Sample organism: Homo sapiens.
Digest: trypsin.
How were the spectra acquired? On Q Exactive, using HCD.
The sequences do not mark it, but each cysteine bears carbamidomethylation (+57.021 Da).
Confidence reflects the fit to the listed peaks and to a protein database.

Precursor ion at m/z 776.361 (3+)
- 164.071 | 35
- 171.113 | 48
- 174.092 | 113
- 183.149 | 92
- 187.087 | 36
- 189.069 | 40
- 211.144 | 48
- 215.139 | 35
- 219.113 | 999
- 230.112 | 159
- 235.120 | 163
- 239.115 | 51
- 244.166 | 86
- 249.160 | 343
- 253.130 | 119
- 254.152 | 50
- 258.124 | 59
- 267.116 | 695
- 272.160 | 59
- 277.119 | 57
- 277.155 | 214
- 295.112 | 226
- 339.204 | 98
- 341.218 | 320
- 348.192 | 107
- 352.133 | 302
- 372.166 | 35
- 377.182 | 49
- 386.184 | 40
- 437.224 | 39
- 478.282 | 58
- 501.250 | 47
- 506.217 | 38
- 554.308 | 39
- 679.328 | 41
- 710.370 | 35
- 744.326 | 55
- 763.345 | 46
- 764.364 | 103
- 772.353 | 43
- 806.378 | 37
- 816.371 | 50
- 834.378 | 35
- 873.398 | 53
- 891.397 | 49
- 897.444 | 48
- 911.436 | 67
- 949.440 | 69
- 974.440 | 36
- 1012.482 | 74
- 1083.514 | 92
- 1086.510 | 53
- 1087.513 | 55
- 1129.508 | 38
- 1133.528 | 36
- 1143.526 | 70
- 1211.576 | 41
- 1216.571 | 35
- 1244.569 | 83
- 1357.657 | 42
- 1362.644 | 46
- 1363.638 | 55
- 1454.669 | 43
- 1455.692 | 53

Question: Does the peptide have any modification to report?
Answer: No.

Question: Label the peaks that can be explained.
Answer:
* 253.130 = y2 +HP
* 501.250 = y4 +FT
* 763.345 = y6 +FD
* 949.440 = y8 +SV
* 1086.510 = y9 +H
* 1143.526 = y10 +G
* 1244.569 = y11 +T
* 1357.657 = y12 +L
* 679.328 = y12++
* 295.112 = b2 +YM
* 352.133 = b3 +G
* 1083.514 = b9
* 235.120 = y2-H2O
* 267.116 = a2
* 254.152 = internal-GLT-H2O
* 272.160 = internal-GLT
* 377.182 = internal-TQF
* 386.184 = internal-FTH
* 1087.513 = y9 M+1

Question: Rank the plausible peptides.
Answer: YMGLTQFELTGHSVFDFTHP
Match confidence: 90%